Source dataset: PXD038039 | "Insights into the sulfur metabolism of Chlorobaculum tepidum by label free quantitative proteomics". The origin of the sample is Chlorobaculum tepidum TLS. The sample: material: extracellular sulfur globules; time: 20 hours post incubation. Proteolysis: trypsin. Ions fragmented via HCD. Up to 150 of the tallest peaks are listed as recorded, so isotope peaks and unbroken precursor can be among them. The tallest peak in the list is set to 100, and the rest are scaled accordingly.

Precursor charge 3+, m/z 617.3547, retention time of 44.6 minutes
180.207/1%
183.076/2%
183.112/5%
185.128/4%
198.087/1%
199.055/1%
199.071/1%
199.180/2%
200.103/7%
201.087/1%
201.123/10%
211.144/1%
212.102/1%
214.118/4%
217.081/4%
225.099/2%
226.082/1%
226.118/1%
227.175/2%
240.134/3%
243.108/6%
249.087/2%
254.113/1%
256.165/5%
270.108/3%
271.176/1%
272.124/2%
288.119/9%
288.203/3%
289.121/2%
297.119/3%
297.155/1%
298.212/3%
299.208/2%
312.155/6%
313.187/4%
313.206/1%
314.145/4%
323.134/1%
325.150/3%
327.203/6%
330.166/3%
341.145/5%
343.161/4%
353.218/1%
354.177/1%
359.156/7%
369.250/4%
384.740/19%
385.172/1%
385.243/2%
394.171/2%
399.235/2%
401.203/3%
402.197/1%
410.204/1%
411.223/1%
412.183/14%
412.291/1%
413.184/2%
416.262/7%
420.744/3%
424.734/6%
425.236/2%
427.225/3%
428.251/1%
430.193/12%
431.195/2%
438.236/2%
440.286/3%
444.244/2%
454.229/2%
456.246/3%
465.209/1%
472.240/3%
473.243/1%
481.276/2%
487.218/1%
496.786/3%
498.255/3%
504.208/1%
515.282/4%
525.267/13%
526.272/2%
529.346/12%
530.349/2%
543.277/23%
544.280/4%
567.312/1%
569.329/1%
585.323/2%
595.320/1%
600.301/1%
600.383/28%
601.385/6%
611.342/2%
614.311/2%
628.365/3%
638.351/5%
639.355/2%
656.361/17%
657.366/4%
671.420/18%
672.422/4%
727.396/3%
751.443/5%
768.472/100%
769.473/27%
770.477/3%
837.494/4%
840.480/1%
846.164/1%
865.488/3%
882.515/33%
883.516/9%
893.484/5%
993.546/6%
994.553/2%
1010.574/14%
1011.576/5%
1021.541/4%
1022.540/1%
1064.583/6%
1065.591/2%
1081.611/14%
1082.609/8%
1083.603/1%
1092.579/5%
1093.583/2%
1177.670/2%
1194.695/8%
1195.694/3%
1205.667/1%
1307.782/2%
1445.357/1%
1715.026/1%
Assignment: ISEAAAIIAQNPAALQLR - very strong
Modifications: none | Precursor error: +0.1 ppm | Intensity explained: 80% | Protein's organism: Chlorobaculum tepidum | Observed mass: 1849.042 Da | Residues the ladder does not order: I1-S2, L17-R18
Fragment annotation: y2 = 288.203 | y3 = 416.262 | y4 = 529.346 | y5 = 600.383 | y6 = 671.420 | y7 = 768.472 | y7 2+ = 384.740 | y8 = 882.515 | y9 = 1010.574 | y10 = 1081.611 | y11 = 1194.695 | y12 = 1307.782 | b2 = 201.123 | b3 = 330.166 | b4 = 401.203 | b5 = 472.240 | b6 = 543.277 | b7 = 656.361 | b9 = 840.480 | y2-NH3 = 271.176 | y3-NH3 = 399.235 | y8-NH3 = 865.488 | y9-NH3 = 993.546 | y11-NH3 = 1177.670 | b2-H2O = 183.112 | b3-H2O = 312.155 | b5-H2O = 454.229 | b6-H2O = 525.267 | b7-H2O = 638.351 | b11-H2O = 1064.583 | a5 = 444.244 | a6 = 515.282 | a7 = 628.365 | internal EA-H2O = 183.076 | internal AI = 185.128 | internal SE-H2O = 199.071 | internal II-CO = 199.180 | internal AQ = 200.103 | internal EA = 201.087 | internal NP = 212.102 | internal AAA = 214.118 | internal SE = 217.081 | internal II = 227.175 | internal PAA = 240.134 | internal QN = 243.108 | internal EAA-H2O = 254.113 | internal AAI = 256.165 | internal SEA-H2O = 270.108 | internal EAA = 272.124 | internal SEA = 288.119 | internal AII = 298.212 | internal IAQ = 313.187 | internal AQN = 314.145 | internal AAAI = 327.203 | internal EAAA = 343.161 | internal PAAL = 353.218 | internal NPAA = 354.177 | internal SEAA = 359.156 | internal AAII = 369.250 | internal PAALQ = 481.276 | internal SEA 13C = 289.121 | y7 2+ 13C = 385.243 | b5 13C = 473.243 | b6-H2O 13C = 526.272 | y4 13C = 530.349 | b6 13C = 544.280 | y5 13C = 601.385 | b7-H2O 13C = 639.355 | b7 13C = 657.366 | y6 13C = 672.422 | y7 13C = 769.473 | y7 13C2 = 770.477 | y8 13C = 883.516 | y9-NH3 13C = 994.553 | y9 13C = 1011.576 | b11-H2O 13C = 1065.591 | y10 13C = 1082.609 | y10 13C2 = 1083.603 | y11 13C = 1195.694